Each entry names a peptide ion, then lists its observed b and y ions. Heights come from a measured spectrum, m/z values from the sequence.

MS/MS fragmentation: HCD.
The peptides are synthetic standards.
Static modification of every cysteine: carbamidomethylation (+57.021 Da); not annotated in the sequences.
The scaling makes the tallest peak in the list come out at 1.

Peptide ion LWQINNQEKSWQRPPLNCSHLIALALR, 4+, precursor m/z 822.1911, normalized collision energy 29
175.119 : 0.248 <y1>
300.171 : 1.000 <b2>
359.240 : 0.063 <y3>
428.229 : 0.658 <b3>
453.798 : 0.130 <y8++>
472.324 : 0.127 <y4>
541.313 : 0.071 <b4>
543.361 : 0.430 <y5>
577.329 : 0.057 <y10++>
656.445 : 0.736 <y6>
711.390 : 0.158 <y18+++>
739.419 : 0.096 <y13++>
754.088 : 0.095 <y19+++>
769.399 : 0.073 <b6>
769.529 : 0.440 <y7>
778.386 : 0.083 <b12++>
787.945 : 0.196 <y14++>
797.102 : 0.060 <y20+++>
839.745 : 0.457 <b20+++>
856.437 : 0.093 <b13++>
865.996 : 0.150 <y15++>
877.440 : 0.389 <b21+++>
877.803 : 0.435 <y22+++>
906.588 : 0.084 <y8>
915.134 : 0.103 <b22+++>
915.817 : 0.897 <y23+++>
953.512 : 0.958 <y24+++>
996.198 : 0.858 <y25+++>
1058.224 : 0.091 <y26+++>
1066.581 : 0.184 <y18++>
1067.053 : 0.186 <b17++>
1130.628 : 0.089 <y19++>
1190.584 : 0.139 <b19++>
1316.200 : 0.079 <y22++>

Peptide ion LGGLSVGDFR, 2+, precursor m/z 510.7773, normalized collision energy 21
171.113 : 0.169 <b2>
175.119 : 0.017 <y1>
228.134 : 0.250 <b3>
297.156 : 0.036 <y5++>
322.187 : 0.257 <y2>
340.672 : 0.017 <y6++>
341.218 : 0.252 <b4>
397.214 : 0.031 <y7++>
425.725 : 0.058 <y8++>
428.250 : 0.093 <b5>
437.214 : 0.038 <y3>
454.235 : 0.047 <y9++>
494.236 : 0.598 <y4>
527.319 : 0.105 <b6>
584.340 : 0.010 <b7>
593.304 : 0.307 <y5>
680.336 : 1.000 <y6>
699.367 : 0.089 <b8>
793.420 : 0.058 <y7>
850.442 : 0.228 <y8>
907.463 : 0.298 <y9>

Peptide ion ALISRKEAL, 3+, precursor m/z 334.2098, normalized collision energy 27
132.102 : 0.078 <y1>
185.128 : 0.068 <b2>
203.139 : 0.058 <y2>
308.692 : 0.004 <y5++>
332.182 : 0.002 <y3>
352.208 : 0.224 <y6++>
399.745 : 0.098 <b7++>
408.751 : 1.000 <y7++>
460.277 : 0.009 <y4>
465.293 : 0.313 <y8++>
616.378 : 0.027 <y5>
703.410 : 0.398 <y6>
798.483 : 0.017 <b7>
816.494 : 0.056 <y7>

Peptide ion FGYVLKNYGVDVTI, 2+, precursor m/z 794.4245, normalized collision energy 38
132.102 : 0.244 <y1>
205.097 : 0.271 <b2>
233.150 : 0.999 <y2>
332.218 : 0.009 <y3>
368.160 : 1.000 <b3>
467.229 : 0.282 <b4>
580.313 : 0.122 <b5>
708.408 : 0.069 <b6>
766.398 : 0.012 <y7>
822.451 : 0.121 <b7>
985.514 : 0.081 <b8>
1008.536 : 0.018 <y9>
1042.536 : 0.113 <b9>
1141.604 : 0.022 <b10>
1256.631 : 0.131 <b11>

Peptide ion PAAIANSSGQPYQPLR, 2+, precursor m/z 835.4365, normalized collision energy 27
169.097 : 0.325 <b2>
240.134 : 0.990 <b3>
353.218 : 0.430 <b4>
385.256 : 0.722 <y3>
773.430 : 1.000 <y6>
897.442 : 0.266 <b10>
958.510 : 0.495 <y8>
994.495 : 0.249 <b11>
1045.542 : 0.457 <y9>
1132.575 : 0.444 <y10>
1246.617 : 0.713 <y11>
1317.655 : 0.838 <y12>
1430.739 : 0.240 <y13>

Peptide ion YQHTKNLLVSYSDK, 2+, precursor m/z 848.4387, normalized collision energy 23
262.140 : 0.065 <y2>
292.129 : 0.076 <b2>
349.172 : 0.117 <y3>
429.188 : 0.174 <b3>
512.235 : 0.069 <y4>
530.236 : 0.135 <b4>
599.267 : 0.298 <y5>
658.331 : 0.076 <b5>
698.336 : 0.091 <y6>
702.878 : 1.000 <y12++>
717.872 : 0.046 <b12++>
766.907 : 0.092 <y13++>
775.386 : 0.332 <b13++>
811.420 : 0.061 <y7>
885.458 : 0.078 <b7>
998.542 : 0.110 <b8>
1038.547 : 0.179 <y9>
1097.610 : 0.271 <b9>
1166.642 : 0.123 <y10>
1267.689 : 0.183 <y11>
1404.748 : 0.138 <y12>

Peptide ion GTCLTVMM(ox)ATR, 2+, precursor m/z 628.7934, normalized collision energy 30
159.076 : 0.054 <b2>
175.119 : 0.104 <y1>
276.167 : 0.068 <y2>
313.143 : 0.008 <y5++>
319.107 : 0.298 <b3>
347.204 : 0.080 <y3>
413.202 : 0.013 <y7++>
432.191 : 0.053 <b4>
494.239 : 0.156 <y4>
533.239 : 0.046 <b5>
549.759 : 0.070 <y9++>
600.283 : 0.015 <y10++>
625.280 : 0.516 <y5>
632.307 : 0.010 <b6>
724.348 : 0.455 <y6>
825.396 : 1.000 <y7>
938.480 : 0.318 <y8>
1098.510 : 0.082 <y9>

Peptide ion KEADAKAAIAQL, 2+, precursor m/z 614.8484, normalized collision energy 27
132.102 : 0.035 <y1>
258.145 : 0.079 <b2>
260.160 : 0.431 <y2>
329.182 : 0.067 <b3>
331.198 : 0.270 <y3>
393.211 : 0.037 <b8++>
444.209 : 0.210 <b4>
444.282 : 0.072 <y4>
449.753 : 0.070 <b9++>
485.272 : 0.184 <b10++>
515.246 : 0.137 <b5>
515.319 : 0.034 <y5>
549.301 : 1.000 <b11++>
643.341 : 0.149 <b6>
714.451 : 0.024 <y7>
785.415 : 0.173 <b8>
898.499 : 0.572 <b9>
900.515 : 0.078 <y9>
969.536 : 0.659 <b10>
971.552 : 0.345 <y10>
1097.595 : 0.042 <b11>
1100.595 : 0.325 <y11>

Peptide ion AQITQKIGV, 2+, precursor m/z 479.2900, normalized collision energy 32
118.086 : 0.039 <y1>
175.108 : 0.094 <y2>
200.103 : 1.000 <b2>
272.676 : 0.002 <y5++>
288.192 : 0.022 <y3>
313.187 : 0.071 <b3>
323.200 : 0.025 <y6++>
335.698 : 0.002 <b6++>
379.742 : 0.007 <y7++>
414.235 : 0.023 <b4>
416.287 : 0.238 <y4>
420.751 : 0.002 <b8++>
443.771 : 0.004 <y8++>
542.293 : 0.015 <b5>
544.345 : 0.090 <y5>
645.393 : 0.246 <y6>
670.388 : 0.012 <b6>
758.477 : 0.155 <y7>
783.472 : 0.027 <b7>
840.494 : 0.008 <b8>

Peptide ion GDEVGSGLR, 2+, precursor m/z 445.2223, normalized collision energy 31
173.056 : 0.275 <b2>
175.119 : 0.053 <y1>
216.632 : 0.003 <y4++>
245.143 : 0.015 <y5++>
288.203 : 0.006 <y2>
302.098 : 0.272 <b3>
345.224 : 0.078 <y3>
401.167 : 0.016 <b4>
432.257 : 0.104 <y4>
489.278 : 1.000 <y5>
588.346 : 0.354 <y6>
717.389 : 0.104 <y7>

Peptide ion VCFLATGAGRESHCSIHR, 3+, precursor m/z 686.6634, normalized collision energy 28
175.119 : 0.080 <y1>
260.106 : 0.409 <b2>
407.175 : 0.172 <b3>
520.259 : 0.047 <b4>
619.794 : 0.018 <y10++>
655.313 : 0.081 <y11++>
683.823 : 0.198 <y12++>
734.347 : 0.412 <y13++>
769.866 : 0.691 <y14++>
826.408 : 0.466 <y15++>
899.942 : 1.000 <y16++>
979.957 : 0.166 <y17++>

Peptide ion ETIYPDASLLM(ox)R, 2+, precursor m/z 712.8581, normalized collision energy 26
175.119 : 0.011 <y1>
231.098 : 0.084 <b2>
322.154 : 0.011 <y2>
344.182 : 0.246 <b3>
435.238 : 0.020 <y3>
459.739 : 0.271 <y8++>
507.245 : 0.045 <b4>
541.271 : 0.207 <y9++>
548.323 : 0.018 <y4>
635.354 : 0.043 <y5>
706.392 : 0.062 <y6>
821.419 : 0.048 <y7>
918.471 : 1.000 <y8>
1081.535 : 0.205 <y9>
1194.619 : 0.033 <y10>

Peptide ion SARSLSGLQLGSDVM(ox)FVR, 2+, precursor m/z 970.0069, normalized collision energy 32
159.076 : 0.053 <b2>
175.119 : 0.660 <y1>
274.187 : 0.050 <y2>
315.178 : 0.216 <b3>
402.210 : 0.078 <b4>
421.256 : 0.066 <y3>
515.294 : 0.071 <b5>
535.801 : 0.077 <b11++>
602.326 : 0.087 <b6>
636.831 : 0.102 <b13++>
659.347 : 0.068 <b7>
667.360 : 0.375 <y5>
669.348 : 0.065 <y12++>
772.431 : 0.097 <b8>
869.419 : 0.061 <y7>
900.490 : 0.182 <b9>
926.491 : 0.107 <y17++>
1013.574 : 0.160 <b10>
1039.524 : 0.070 <y9>
1157.627 : 0.049 <b12>
1167.583 : 0.101 <y10>
1272.654 : 1.000 <b13>
1337.688 : 0.064 <y12>
1371.723 : 0.086 <b14>

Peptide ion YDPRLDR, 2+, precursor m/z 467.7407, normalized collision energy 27
175.119 : 0.043 <y1>
279.098 : 0.003 <b2>
280.169 : 0.001 <y4++>
290.146 : 0.001 <y2>
328.696 : 1.000 <y5++>
386.209 : 0.001 <y6++>
403.230 : 0.004 <y3>
760.362 : 0.010 <b6>
771.411 : 0.001 <y6>